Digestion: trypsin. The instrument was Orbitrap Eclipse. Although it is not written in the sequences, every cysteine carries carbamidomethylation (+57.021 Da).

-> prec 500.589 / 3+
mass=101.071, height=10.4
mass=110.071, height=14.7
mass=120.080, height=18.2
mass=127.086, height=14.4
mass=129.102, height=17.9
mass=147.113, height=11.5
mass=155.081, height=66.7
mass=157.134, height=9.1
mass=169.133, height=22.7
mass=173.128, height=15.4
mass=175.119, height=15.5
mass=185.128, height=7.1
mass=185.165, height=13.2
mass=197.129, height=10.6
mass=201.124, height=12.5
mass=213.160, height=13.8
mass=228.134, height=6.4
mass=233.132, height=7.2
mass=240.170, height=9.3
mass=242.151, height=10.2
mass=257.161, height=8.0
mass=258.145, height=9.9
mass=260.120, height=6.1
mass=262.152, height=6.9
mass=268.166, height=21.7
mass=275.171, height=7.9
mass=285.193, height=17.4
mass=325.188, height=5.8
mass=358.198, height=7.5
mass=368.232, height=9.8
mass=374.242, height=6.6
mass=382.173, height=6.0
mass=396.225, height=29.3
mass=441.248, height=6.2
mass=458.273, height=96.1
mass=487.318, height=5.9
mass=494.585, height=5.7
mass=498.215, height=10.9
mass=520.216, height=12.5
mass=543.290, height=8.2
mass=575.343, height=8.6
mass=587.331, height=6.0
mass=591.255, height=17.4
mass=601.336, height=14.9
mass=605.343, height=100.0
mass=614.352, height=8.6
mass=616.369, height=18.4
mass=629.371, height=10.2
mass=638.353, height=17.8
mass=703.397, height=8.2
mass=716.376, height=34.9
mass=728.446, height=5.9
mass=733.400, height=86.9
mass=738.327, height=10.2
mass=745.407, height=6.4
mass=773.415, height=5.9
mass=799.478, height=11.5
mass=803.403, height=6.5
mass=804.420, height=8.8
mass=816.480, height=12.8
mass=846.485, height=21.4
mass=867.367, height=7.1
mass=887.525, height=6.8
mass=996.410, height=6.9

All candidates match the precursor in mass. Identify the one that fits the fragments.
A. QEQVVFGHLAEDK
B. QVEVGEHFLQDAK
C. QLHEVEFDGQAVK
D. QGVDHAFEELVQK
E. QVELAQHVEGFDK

Option: D; peptide: QGVDHAFEELVQK.

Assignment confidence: 0.99
Peak assignments: a1 at 101.071; Imm-H at 110.071; Imm-F at 120.080; y1-H2O at 129.102; y1 at 147.113; a3 at 257.161; y2-NH3 at 258.145; b5-H2O++ at 260.120; y2 at 275.171; y3 at 374.242; b4-H2O at 382.173; y4 at 487.318; p-H2O+++ at 494.585; b9-H2O++ at 498.215; b5-NH3 at 520.216; b6-NH3 at 591.255; y5 at 616.369; b7-NH3 at 738.327; y6 at 745.407; b8-NH3 at 867.367; b9-NH3 at 996.410